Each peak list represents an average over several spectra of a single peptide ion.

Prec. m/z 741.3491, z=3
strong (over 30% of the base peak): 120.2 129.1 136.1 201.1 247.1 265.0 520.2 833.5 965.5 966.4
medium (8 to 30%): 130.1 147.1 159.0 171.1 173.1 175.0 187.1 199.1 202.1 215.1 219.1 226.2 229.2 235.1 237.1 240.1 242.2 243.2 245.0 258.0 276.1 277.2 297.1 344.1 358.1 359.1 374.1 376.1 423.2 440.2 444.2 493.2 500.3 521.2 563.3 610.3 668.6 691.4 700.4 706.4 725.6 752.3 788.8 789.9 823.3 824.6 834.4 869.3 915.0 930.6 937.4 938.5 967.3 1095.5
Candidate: EYTYAELEKEPYWPFEK
Conf.: very high, 99%
PTMs: none
Chemical formula: C107H144N20O32
Share of listed intensity explained: 49%
Bond coverage: 12 of 16
Assigned peaks: 136.1 = Y immonium; 520.2 = y4; 265.0 = a2; 966.4 = y7; 129.1 = y1-H2O; 833.5 = y13 2+; 120.2 = F immonium; 965.5 = y15 2+; 159.0 = W immonium; 521.2 = y4 13C; 376.1 = b3-H2O; 967.3 = y7 13C; 706.4 = y5; 147.1 = y1; 258.0 = y2-H2O; 610.3 = b5-H2O or y14 3+; 276.1 = y2; 915.0 = y14 2+; 1095.5 = y8; 869.3 = y6; 500.3 = b8 2+; 423.2 = y3

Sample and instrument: Organism: Zea mays. Peptide fragmentation: HCD. Low-resolution MS/MS; allow 0.5 m/z on fragment masses.